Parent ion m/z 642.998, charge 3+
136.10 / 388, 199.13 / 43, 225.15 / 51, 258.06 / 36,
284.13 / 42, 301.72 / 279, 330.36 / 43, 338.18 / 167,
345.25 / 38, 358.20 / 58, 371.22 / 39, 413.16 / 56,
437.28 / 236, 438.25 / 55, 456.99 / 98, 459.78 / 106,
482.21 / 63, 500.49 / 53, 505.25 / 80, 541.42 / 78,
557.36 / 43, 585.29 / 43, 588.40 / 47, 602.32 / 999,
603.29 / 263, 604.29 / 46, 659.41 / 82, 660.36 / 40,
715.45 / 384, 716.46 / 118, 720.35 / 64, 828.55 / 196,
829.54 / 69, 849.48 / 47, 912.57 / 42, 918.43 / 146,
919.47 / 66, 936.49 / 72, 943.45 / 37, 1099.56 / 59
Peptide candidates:
  SHLVPGEESYILPC[+57.0215]IGR	50%
  SHLVPGEESYILPC[+57.0215]LGR	50%
Mass alone cannot separate the I and L versions.
Interpreted peaks (top candidate): 345.25 y_3 | 505.25 y_4 | 602.32 y_5 | 301.72 y_5^2+ | 715.45 y_6 | 358.20 y_6^2+ | 828.55 y_7 | 225.15 b_2 | 338.18 b_3 | 437.28 b_4 | 720.35 b_7 | 849.48 b_8 | 936.49 b_9 | 1099.56 b_10 | 585.29 y_5-17 | 918.43 b_9-18 | 459.78 b_9-18^2+ | 541.42 b_10-18^2+ | 136.10 immonium Y | 438.25 b_4 13C | 603.29 y_5 13C | 716.46 y_6 13C | 829.54 y_7 13C | 919.47 b_9-18 13C

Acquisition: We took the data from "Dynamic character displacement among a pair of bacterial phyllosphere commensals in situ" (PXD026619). The study covers Rhizobium sp. Leaf68 and Sphingomonas sp. Leaf257. The digesting enzyme was trypsin. These are HCD spectra acquired on Orbitrap Fusion. MS2 resolution: low (0.5 m/z tolerance).